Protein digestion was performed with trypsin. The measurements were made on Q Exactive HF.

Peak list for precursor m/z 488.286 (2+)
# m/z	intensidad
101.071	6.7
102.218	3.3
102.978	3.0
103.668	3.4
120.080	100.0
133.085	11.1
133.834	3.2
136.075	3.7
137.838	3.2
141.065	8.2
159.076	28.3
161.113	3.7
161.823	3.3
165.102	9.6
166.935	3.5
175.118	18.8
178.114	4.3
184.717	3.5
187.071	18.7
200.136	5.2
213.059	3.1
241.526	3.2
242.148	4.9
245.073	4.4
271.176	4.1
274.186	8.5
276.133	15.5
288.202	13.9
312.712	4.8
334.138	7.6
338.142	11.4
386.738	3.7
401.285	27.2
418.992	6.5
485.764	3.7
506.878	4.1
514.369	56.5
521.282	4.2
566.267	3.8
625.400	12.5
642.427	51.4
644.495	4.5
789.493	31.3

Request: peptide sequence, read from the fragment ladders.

Precursor (2+) at m/z 488.286: neutral mass 974.557 Da.

y series, reading in from the C-terminus, initial value water plus a proton (19.018):
y1 175.118: +156.100 = R
y2 288.202: +113.084 = L/I
y3 401.285: +113.083 = L/I
y4 514.369: +113.084 = L/I
y5 642.427: +128.058 = Q
y6 789.493: +147.066 = F
Mass difference, last y ion to MH+: 186.07 = possibly W, or A + D, or E + G

Start at 1.007 (a proton) and follow the b series from the N-terminus:
b(n) 187.071: +186.064 = possibly W, or A + D, or E + G
b(n) 334.138: +147.067 = F

That gives [186.064]FQLLLR; these steps do not settle the rest. L stands for leucine or isoleucine, which have the same mass.

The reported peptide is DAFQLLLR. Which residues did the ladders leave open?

186.064 = DA (calculated 186.064)
Calculated mass 974.555 Da; observed 974.557 Da.

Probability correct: 99%
Matched peaks: Imm-Q (101.071), Imm-F (120.080), a2 (159.076), y1 (175.118), b2 (187.071), internal QL (242.148), y2-NH3 (271.176), internal FQ (276.133), y2 (288.202), b3 (334.138), y6-NH3²⁺ (386.738), y3 (401.285), y4 (514.369), y5-NH3 (625.400), y5 (642.427), y6 (789.493)